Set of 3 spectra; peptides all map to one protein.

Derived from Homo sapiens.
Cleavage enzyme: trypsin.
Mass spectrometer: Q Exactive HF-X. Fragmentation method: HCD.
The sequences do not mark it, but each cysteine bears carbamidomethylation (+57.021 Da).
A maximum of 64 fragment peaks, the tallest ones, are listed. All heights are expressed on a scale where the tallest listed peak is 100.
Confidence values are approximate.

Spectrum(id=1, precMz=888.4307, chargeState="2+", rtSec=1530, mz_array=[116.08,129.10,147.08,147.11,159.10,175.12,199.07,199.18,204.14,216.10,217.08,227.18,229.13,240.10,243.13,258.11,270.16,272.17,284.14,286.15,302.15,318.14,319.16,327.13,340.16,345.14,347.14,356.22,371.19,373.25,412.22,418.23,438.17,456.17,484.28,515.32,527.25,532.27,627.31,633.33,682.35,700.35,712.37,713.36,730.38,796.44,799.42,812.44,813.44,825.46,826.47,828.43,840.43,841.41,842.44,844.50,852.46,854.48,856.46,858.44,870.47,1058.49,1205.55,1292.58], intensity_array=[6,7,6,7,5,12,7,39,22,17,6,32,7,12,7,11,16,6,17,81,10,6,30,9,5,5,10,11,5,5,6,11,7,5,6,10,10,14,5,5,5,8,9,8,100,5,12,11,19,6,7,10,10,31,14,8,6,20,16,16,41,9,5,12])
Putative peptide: LLEQSEW[Dioxidation]QPTNVDGK - probable
Ions assigned:
mz,ion
129.10,y1-H2O
147.11,y1
199.07,internal-SE-H2O
199.18,a2
204.14,y2
216.10,internal-QS
217.08,internal-SE
227.18,b2
240.10,internal-EQ-H2O
243.13,internal-LE
258.11,internal-EQ
319.16,y3
345.14,internal-EQS
347.14,internal-W[Dioxidation]Q
356.22,b3
412.22,internal-PTNV
418.23,y4
484.28,b4
527.25,internal-PTNVD
532.27,y5
633.33,y6
682.35,b6-H2O
700.35,b6
712.37,y7-H2O
713.36,y7-NH3
730.38,y7
840.43,y8-H2O
841.41,y8-NH3
858.44,y8
1058.49,y9-H2O
1205.55,y10
1292.58,y11

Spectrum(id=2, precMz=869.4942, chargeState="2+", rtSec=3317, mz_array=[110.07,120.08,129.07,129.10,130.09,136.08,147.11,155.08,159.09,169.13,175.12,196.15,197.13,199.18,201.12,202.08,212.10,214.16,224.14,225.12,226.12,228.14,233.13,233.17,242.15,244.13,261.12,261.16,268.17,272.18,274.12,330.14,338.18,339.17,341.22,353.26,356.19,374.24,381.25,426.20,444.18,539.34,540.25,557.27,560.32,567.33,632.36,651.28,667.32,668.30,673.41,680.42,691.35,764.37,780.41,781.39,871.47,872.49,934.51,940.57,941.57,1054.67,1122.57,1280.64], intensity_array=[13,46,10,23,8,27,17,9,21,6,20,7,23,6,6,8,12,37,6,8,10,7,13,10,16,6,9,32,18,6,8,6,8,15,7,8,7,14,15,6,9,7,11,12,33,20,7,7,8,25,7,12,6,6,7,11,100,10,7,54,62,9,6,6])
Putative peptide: QINSNQIPGLIWINK - confident
Ions assigned:
mz,ion
129.10,y1-H2O
130.09,y1-NH3
147.11,y1
159.09,Imm-W
214.16,a2
224.14,b2-H2O
225.12,b2-NH3
242.15,b2
244.13,y2-NH3
261.16,y2
268.17,internal-IPG
330.14,internal-SNQ
338.18,b3-H2O
339.17,b3-NH3
356.19,b3
374.24,y3
381.25,internal-IPGL
426.20,b4-NH3
540.25,b5-NH3
557.27,b5
560.32,y4
567.33,internal-PGLIW
667.32,b6-H2O
668.30,b6-NH3
673.41,y5
680.42,internal-PGLIWI
780.41,b7-H2O
781.39,b7-NH3
940.57,y8
941.57,y8 13C

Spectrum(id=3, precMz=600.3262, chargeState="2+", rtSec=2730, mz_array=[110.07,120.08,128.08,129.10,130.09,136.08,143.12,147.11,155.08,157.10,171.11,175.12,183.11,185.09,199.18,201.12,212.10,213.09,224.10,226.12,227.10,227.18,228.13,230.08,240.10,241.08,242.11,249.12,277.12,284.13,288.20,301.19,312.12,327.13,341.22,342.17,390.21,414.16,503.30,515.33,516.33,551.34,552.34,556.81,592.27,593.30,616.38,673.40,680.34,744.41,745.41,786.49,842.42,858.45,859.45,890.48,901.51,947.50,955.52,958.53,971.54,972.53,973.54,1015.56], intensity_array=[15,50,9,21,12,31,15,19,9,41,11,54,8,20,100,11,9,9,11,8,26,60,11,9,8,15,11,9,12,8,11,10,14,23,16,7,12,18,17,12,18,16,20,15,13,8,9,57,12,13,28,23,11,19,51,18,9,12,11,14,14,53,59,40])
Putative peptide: SPGGDIGLSLQR - confident
Ions assigned:
mz,ion
157.10,a2
175.12,y1
185.09,b2
212.10,internal-PGG
224.10,b3-H2O
230.08,internal-GGD
242.11,b3
327.13,internal-PGGD
414.16,b5
503.30,y4
556.81,y11++
616.38,y5
673.40,y6
786.49,y7
901.51,y8
958.53,y9
1015.56,y10

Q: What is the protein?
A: Interferon regulatory factor 1 (IRF1, P10914).

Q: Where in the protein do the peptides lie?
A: QINSNQIPGLIWINK (15-29), LLEQSEWQPTNVDGK (240-254), SPGGDIGLSLQR (282-293).

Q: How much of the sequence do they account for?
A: Residues covered: 42; residues in the protein: 325; coverage: 13%.